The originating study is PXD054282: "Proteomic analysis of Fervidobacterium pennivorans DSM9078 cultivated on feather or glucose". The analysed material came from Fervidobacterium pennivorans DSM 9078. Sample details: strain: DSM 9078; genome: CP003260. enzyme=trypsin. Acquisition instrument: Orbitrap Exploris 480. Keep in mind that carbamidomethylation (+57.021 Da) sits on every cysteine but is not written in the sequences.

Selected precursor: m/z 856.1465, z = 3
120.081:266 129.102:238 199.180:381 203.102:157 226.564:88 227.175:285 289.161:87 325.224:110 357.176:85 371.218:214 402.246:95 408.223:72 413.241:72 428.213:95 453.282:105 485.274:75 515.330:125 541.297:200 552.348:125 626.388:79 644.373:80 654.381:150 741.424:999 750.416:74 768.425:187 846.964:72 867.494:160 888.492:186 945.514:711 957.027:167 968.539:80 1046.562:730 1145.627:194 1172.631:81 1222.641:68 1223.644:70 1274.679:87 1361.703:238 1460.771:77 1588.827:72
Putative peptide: LLADAGIPVKQVSEVTGFPEILGGR
Certainty: secure
Could also be: none close
Modifications: none
Elemental formula: C116H192N30O35
Intensity explained: 80%
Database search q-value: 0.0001
Protein: AICAR transformylase/IMP cyclohydrolase PurH (Ferpe_1480, H9UDF6)
Protein's organism: Fervidobacterium pennivorans
Measured neutral mass: 2565.418 Da
Peak labels: y3 +GGR (289.16); y4 +L (402.25); y5 +I (515.33); y6 +E (644.37); y7 +P (741.42); y7++ (371.22); y8 +F (888.49); y9 +G (945.51); y10 +T (1046.56); y11 +V (1145.63); y12 +E (1274.68); y13 +S (1361.70); y14 +V (1460.77); y15 +Q (1588.83); y18++ +PVK (957.03); b2 +LL (227.18); b4 +AD (413.24); b6 +AG (541.30); b7 +I (654.38); a2 (199.18); a7 (626.39); internal PVK (325.22); internal DAGI (357.18); internal PVKQ (453.28); internal PVKQV (552.35); imm. F (120.08)